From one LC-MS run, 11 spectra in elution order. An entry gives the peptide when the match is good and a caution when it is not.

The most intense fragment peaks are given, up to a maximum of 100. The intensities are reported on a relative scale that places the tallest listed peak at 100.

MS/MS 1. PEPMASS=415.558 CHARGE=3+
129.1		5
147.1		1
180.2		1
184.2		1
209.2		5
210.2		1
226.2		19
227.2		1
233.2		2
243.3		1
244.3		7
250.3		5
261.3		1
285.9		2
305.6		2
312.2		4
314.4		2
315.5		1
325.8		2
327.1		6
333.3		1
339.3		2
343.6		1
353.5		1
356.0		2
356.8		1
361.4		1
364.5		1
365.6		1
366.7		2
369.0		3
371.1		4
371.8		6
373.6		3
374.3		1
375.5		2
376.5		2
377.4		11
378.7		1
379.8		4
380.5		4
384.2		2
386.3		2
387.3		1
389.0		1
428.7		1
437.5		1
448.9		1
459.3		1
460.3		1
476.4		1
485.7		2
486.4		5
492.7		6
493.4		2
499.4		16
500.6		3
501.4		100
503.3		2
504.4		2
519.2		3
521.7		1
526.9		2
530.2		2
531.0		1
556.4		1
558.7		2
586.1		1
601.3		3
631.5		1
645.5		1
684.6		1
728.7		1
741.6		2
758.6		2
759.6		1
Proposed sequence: DKPYNKPSAPK
Conf.: 99%
Also possible: nothing close
Theoretical neutral mass: 1243.6561 Da
Taxon: Drosophila melanogaster
Observed mass: 1243.652 Da
Order taken from the database: K2-N5, P7-K11
Peak identities: 226.2 is b2-H2O or y2-H2O | 250.3 is y5^2+ | 314.4 is y6^2+ | 377.4 is y10^3+ | 384.2 is y4-H2O | 486.4 is b4-H2O | 499.4 is y5 | 501.4 is y9^2+ or b9^2+

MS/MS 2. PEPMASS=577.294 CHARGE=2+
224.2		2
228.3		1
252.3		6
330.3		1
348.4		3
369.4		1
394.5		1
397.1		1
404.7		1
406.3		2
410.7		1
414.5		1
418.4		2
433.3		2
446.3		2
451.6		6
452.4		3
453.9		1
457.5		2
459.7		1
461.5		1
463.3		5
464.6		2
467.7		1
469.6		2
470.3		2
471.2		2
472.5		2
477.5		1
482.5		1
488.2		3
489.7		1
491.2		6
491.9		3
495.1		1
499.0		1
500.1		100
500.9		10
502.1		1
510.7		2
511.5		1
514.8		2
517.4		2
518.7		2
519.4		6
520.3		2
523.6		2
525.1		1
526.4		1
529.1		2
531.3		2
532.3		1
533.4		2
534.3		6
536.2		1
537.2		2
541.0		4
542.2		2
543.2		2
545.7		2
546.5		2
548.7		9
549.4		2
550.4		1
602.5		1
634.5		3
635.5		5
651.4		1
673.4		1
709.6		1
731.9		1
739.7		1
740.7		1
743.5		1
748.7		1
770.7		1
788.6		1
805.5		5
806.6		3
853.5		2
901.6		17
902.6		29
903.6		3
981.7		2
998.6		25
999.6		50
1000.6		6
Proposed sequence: GPPPGLTAN[+0.9840]SNK
Conf.: 95%
Also possible: nothing close
Theoretical neutral mass: 1152.5775 Da
Taxon: Drosophila melanogaster
Observed mass: 1152.573 Da
Order taken from the database: G5-L6, S10-K12
Peak identities: 252.3 is b3 | 348.4 is y3 | 463.3 is y4 | 500.1 is y10^2+ | 517.4 is y5-NH3 | 519.4 is b6 | 520.3 is b6 13C | 534.3 is y5 | 548.7 is y11^2+ | 635.5 is y6 | 805.5 is y8 | 902.6 is y9 | 903.6 is y9 13C | 981.7 is y10-H2O | 999.6 is y10 | 1000.6 is y10 13C

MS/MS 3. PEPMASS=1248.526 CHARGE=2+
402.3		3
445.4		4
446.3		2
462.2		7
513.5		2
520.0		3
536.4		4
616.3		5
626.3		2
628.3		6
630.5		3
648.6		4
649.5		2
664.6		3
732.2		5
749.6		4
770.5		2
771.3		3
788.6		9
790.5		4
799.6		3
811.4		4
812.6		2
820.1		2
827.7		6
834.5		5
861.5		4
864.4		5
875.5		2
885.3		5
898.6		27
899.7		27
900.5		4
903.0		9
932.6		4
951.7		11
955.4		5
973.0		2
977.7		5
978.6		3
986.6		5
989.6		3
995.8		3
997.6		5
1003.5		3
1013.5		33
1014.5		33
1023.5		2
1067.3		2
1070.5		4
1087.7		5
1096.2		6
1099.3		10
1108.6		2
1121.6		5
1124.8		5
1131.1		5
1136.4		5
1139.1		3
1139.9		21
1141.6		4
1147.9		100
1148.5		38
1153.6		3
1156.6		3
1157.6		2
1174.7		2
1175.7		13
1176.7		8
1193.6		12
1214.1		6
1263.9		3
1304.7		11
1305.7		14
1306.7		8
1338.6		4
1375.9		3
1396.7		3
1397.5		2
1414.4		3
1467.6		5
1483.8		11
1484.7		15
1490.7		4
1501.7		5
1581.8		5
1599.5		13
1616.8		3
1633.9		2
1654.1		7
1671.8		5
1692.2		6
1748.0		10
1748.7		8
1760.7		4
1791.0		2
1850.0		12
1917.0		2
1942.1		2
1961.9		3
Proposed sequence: SDPYGQTGGSGNAYQN[+0.9840]AYQSSGASK
Conf.: 90%
Also possible: nothing close
Theoretical neutral mass: 2495.0473 Da
Taxon: Drosophila melanogaster
Observed mass: 2495.037 Da
Order taken from the database: S1-D2, Y4-T7, S10-N12, A17-Y18, S20-K25
Peak identities: 445.4 is b4-H2O | 536.4 is y6 | 630.5 is b6-H2O | 664.6 is y7 | 749.6 is b7 | 898.6 is y9 | 932.6 is b10-H2O | 989.6 is b11-H2O | 1013.5 is y10 | 1099.3 is y22^2+ | 1121.6 is b12 | 1141.6 is y11 | 1147.9 is y23^2+ | 1174.7 is b13-H2O | 1175.7 is b13-NH3 | 1176.7 is b13-NH3 13C | 1304.7 is y12 | 1338.6 is b14-NH3 | 1483.8 is b15 | 1581.8 is b16-NH3 | 1616.8 is y16-NH3 | 1633.9 is y16 | 1748.0 is y18

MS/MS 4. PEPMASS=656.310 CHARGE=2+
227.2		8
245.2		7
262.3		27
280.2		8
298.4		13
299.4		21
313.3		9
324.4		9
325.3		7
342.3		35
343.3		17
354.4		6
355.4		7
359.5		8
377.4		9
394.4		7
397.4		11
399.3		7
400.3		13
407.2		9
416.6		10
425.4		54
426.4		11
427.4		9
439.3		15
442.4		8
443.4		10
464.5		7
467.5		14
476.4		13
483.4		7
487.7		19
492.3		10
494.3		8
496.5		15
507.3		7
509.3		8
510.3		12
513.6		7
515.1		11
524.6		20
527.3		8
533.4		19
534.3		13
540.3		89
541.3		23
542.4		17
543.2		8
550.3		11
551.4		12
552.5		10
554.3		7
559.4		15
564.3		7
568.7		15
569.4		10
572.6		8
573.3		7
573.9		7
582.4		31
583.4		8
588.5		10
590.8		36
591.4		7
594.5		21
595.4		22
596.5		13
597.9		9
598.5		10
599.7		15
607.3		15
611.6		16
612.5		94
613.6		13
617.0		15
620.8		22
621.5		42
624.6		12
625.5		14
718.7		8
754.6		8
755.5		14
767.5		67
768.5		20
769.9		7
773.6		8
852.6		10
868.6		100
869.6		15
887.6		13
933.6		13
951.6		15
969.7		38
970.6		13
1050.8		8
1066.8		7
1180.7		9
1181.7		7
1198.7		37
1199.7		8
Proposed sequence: IN[+0.9840]NTTNLDYSR
Conf.: 75%
Also possible: INN[+0.9840]TTNLDYSR, 15%
Observed mass: 1310.605 Da
Peak identities (first sequence): 245.2 is y2-NH3 | 262.3 is y2 | 343.3 is b3 | 425.4 is y3 | 540.3 is y4 | 541.3 is y4 13C | 754.6 is b7-H2O | 755.5 is b7-NH3 | 767.5 is y6 | 768.5 is y6 13C | 868.6 is y7 | 869.6 is y7 13C | 887.6 is b8 | 951.6 is y8-H2O | 969.7 is y8 | 970.6 is y8 13C | 1050.8 is b9 | 1066.8 is y9-NH3 | 1180.7 is y10-H2O | 1198.7 is y10 | 1199.7 is y10 13C

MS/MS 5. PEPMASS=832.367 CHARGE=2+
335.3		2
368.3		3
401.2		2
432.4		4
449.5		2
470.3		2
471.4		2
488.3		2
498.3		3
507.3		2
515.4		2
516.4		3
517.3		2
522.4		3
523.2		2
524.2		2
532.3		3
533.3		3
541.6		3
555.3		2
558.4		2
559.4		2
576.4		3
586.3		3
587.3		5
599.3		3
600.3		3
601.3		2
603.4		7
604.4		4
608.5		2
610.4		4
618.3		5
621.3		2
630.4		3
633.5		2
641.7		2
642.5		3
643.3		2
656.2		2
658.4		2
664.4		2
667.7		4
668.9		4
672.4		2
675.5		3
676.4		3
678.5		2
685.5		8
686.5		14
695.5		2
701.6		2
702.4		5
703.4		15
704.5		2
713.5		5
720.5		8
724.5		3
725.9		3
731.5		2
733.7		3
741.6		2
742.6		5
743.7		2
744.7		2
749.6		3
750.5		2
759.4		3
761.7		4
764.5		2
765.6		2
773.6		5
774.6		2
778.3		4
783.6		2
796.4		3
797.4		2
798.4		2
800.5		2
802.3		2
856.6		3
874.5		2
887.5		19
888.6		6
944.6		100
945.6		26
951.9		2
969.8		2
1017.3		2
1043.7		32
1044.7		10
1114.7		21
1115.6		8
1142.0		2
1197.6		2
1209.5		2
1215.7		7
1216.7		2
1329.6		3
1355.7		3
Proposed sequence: YGNNTAVGGGYD[+57.0215]QYK
Conf.: 70%
Also possible: another sequence or form, 30%
Observed mass: 1662.719 Da
Peak identities: 335.3 is b3 | 432.4 is b4-NH3 | 532.3 is b5-H2O | 603.4 is b6-H2O | 608.5 is y11^2+ | 610.4 is y4 | 621.3 is b6 | 702.4 is b7-H2O | 703.4 is b7-NH3 | 704.5 is b7-NH3 13C | 720.5 is b7 | 759.4 is b8-H2O | 773.6 is y5 | 774.6 is y5 13C | 887.5 is y7 | 888.6 is y7 13C | 944.6 is y8 | 945.6 is y8 13C | 1043.7 is y9 | 1044.7 is y9 13C | 1114.7 is y10 | 1115.6 is y10 13C | 1215.7 is y11 | 1216.7 is y11 13C

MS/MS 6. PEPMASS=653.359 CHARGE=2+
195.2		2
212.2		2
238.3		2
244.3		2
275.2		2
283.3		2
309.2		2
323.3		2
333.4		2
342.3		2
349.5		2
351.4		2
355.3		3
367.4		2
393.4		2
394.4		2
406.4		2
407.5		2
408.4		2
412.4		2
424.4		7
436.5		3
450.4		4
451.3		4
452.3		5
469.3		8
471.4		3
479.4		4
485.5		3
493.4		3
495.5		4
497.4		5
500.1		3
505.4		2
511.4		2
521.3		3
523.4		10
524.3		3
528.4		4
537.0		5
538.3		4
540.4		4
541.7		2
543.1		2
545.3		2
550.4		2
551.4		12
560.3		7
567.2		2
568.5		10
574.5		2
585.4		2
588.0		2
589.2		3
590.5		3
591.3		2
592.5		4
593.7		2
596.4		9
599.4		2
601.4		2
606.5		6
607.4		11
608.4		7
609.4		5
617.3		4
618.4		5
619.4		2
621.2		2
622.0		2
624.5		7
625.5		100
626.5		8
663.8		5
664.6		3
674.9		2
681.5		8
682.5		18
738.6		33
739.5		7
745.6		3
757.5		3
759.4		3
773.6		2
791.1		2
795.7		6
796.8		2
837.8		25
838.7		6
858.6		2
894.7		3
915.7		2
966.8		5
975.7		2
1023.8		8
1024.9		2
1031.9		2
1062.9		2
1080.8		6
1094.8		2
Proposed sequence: [+57.0215]-GPAGEVIPGPVGAK
Conf.: 65%
Also possible: another sequence or form, 35%
Observed mass: 1304.703 Da
Peak identities: 212.2 is b2 | 275.2 is y3 | 283.3 is b3 | 451.3 is b5-H2O | 469.3 is b5 | 471.4 is y5 | 528.4 is y6 | 540.4 is a6 | 550.4 is b6-H2O | 551.4 is b6-NH3 | 568.5 is b6 | 596.4 is y13^2+ | 607.4 is y7-H2O | 625.5 is y7 | 626.5 is y7 13C | 681.5 is b7 | 738.6 is y8 | 739.5 is y8 13C | 837.8 is y9 | 838.7 is y9 13C | 966.8 is y10 | 1023.8 is y11 | 1024.9 is y11 13C | 1094.8 is y12

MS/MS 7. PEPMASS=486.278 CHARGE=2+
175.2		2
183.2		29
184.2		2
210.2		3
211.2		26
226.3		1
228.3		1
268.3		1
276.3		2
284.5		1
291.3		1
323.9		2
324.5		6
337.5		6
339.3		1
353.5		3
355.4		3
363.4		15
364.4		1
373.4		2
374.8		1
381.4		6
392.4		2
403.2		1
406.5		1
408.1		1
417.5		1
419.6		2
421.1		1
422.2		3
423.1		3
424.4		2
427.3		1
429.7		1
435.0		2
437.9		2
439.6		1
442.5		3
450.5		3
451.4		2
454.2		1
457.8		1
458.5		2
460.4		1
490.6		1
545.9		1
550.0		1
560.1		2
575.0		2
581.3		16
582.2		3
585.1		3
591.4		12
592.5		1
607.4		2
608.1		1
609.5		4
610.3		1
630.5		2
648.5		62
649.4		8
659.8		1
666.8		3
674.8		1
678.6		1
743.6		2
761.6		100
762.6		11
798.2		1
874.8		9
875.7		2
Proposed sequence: PLLGLDSTR
Conf.: 99%
Also possible: nothing close
Theoretical neutral mass: 970.5447 Da
Taxon: Drosophila melanogaster
Observed mass: 970.541 Da
Order taken from the database: L5-D6
Peak identities: 175.2 is y1 | 183.2 is a2 | 211.2 is b2 | 276.3 is y2 | 324.5 is b3 | 363.4 is y3 | 364.4 is y3 13C | 381.4 is b4 | 437.9 is y8^2+ | 591.4 is y5 | 592.5 is y5 13C | 609.5 is b6 | 648.5 is y6 | 649.4 is y6 13C | 743.6 is y7-H2O | 761.6 is y7 | 762.6 is y7 13C | 874.8 is y8 | 875.7 is y8 13C

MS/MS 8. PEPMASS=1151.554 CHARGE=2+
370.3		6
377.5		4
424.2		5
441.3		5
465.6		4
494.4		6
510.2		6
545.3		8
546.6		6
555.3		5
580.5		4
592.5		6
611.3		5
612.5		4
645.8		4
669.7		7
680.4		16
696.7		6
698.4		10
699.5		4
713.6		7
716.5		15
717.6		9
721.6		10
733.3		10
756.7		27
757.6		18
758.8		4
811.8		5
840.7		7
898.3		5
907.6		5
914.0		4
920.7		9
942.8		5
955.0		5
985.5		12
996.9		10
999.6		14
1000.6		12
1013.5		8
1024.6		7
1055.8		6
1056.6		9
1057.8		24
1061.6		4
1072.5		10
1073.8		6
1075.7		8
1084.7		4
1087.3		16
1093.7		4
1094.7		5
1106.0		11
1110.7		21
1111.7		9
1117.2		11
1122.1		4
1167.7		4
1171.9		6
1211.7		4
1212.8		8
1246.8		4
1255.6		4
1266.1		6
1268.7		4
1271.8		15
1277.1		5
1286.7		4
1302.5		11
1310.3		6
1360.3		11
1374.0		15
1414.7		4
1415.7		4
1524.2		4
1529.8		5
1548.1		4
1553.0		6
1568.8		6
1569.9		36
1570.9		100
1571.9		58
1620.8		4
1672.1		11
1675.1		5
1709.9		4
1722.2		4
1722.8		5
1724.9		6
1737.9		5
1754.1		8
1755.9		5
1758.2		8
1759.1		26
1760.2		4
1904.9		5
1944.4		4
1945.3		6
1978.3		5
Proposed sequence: SANSNASTPTTITGGAN[+0.9840]GWLQPR
Conf.: 30%
Also possible: another sequence or form, 70%
Observed mass: 2301.093 Da
Peak identities: 545.3 is b6 | 716.5 is b8-NH3 | 733.3 is b8 | 756.7 is y6 | 999.6 is y9 | 1056.6 is y10 | 1072.5 is y21^2+ | 1246.8 is b13 | 1286.7 is b14-NH3 | 1414.7 is b16-NH3 | 1415.7 is b16-NH3 13C | 1529.8 is b17-NH3 | 1553.0 is y15-NH3 | 1569.9 is y15 | 1758.2 is y17

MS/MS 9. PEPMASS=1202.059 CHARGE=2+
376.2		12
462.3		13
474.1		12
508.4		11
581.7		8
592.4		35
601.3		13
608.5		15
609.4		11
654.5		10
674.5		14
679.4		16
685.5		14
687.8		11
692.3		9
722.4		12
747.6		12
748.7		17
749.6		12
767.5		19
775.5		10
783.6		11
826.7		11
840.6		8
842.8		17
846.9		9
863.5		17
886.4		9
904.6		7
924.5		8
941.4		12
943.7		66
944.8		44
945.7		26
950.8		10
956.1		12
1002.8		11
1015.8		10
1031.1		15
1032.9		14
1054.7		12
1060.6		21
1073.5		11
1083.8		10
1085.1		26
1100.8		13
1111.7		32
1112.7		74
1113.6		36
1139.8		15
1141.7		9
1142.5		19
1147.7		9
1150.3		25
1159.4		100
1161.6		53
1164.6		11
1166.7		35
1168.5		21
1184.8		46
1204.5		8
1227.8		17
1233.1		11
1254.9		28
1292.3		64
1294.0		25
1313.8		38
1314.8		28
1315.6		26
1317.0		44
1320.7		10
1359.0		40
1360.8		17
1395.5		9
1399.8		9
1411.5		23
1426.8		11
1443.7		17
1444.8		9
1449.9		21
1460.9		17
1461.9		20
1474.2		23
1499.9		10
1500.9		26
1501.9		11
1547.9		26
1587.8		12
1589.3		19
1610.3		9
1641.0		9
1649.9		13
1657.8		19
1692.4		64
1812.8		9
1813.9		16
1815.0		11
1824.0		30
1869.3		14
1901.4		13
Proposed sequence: SN[+0.9840]STLAQNSWSDPAPVGVSWGNK
Conf.: 30%
Also possible: SNSTLAQ[+0.9840]NSWSDPAPVGVSWGNK, 15%; SNSTLAQN[+0.9840]SWSDPAPVGVSWGNK, 15%; another sequence or form, 40%
Observed mass: 2402.103 Da
Peak identities (first sequence): 685.5 is b7-H2O | 747.6 is y7 | 886.4 is b9-H2O | 904.6 is b9 | 943.7 is y9 | 944.8 is y9 13C | 950.8 is y18^2+ | 1073.5 is b10-NH3 | 1111.7 is y11 | 1292.3 is b12 | 1313.8 is y13 | 1314.8 is y13 13C | 1443.7 is b14-NH3 | 1444.8 is b14-NH3 13C | 1499.9 is y14 | 1812.8 is b18

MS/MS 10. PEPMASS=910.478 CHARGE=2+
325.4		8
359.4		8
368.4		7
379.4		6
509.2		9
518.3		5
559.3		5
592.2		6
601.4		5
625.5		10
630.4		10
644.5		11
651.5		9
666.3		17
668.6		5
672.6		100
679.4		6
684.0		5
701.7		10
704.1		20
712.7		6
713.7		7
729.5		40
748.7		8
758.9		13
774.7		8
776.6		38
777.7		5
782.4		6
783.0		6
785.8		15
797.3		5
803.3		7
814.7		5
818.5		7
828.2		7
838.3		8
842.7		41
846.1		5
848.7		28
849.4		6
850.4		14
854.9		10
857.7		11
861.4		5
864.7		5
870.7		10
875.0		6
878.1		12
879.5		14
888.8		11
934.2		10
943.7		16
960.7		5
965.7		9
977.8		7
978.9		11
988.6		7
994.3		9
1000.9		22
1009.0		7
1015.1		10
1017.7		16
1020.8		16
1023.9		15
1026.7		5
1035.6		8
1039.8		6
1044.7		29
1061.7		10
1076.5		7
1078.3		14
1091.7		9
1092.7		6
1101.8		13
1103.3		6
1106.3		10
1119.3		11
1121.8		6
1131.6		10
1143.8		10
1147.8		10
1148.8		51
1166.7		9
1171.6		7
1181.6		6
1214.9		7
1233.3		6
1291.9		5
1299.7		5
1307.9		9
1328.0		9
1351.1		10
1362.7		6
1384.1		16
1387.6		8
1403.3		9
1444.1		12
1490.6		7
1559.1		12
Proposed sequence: [+57.0215]-ATFASQITTGIPIAESR
Conf.: 70%
Also possible: another sequence or form, 30%
Observed mass: 1818.941 Da
Peak identities: 359.4 is b3-H2O | 672.6 is y6 | 748.7 is a7 | 776.6 is b7 | 777.7 is b7 13C | 785.8 is y7 | 842.7 is y8 | 943.7 is y9 | 960.7 is b9-H2O | 1017.7 is b10-H2O | 1026.7 is y10-H2O | 1035.6 is b10 | 1044.7 is y10 | 1148.8 is b11 | 1444.1 is y14 | 1559.1 is b15

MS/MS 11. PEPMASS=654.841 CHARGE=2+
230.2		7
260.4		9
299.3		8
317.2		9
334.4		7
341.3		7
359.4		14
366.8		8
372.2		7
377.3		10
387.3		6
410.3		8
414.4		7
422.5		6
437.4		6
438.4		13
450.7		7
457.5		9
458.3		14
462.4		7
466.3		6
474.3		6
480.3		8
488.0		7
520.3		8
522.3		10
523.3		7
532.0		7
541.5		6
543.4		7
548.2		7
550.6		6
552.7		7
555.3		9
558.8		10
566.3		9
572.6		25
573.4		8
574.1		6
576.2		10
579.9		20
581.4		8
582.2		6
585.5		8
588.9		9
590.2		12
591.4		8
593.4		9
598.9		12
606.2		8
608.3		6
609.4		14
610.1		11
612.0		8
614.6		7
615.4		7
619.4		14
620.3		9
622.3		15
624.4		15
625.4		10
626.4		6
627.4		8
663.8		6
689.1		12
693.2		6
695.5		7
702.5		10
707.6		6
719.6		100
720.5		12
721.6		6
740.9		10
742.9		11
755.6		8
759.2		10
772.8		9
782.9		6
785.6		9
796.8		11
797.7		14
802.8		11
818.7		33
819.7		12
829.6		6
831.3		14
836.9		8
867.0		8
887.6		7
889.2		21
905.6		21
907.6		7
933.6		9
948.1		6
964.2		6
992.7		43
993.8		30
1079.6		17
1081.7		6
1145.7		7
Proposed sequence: NN[+0.9840]SSSVFNVVLK
Conf.: 85%
Also possible: N[+0.9840]NSSSVFNVVLK, 10%
Theoretical neutral mass: 1307.6721 Da
Observed mass: 1307.667 Da
Order taken from the database: N1-N2, N8-V9, L11-K12
Peak identities (first sequence): 230.2 is b2 | 260.4 is y2 | 299.3 is b3-H2O | 317.2 is b3 | 341.3 is y3-H2O | 359.4 is y3 | 387.3 is b4-NH3 | 474.3 is b5-NH3 | 572.6 is y5 | 702.5 is y6-NH3 | 719.6 is y6 | 720.5 is y6 13C | 818.7 is y7 | 819.7 is y7 13C | 887.6 is y8-H2O | 905.6 is y8 | 992.7 is y9 | 993.8 is y9 13C | 1079.6 is y10 | 1145.7 is b11-NH3

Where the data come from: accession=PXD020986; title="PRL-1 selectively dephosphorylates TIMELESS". Source organism: Drosophila melanogaster. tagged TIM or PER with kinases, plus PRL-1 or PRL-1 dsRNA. Proteolysis was carried out with trypsin. How were the spectra acquired? On LTQ Orbitrap Elite, using CID. Expect fragment mass errors of up to 0.5 m/z.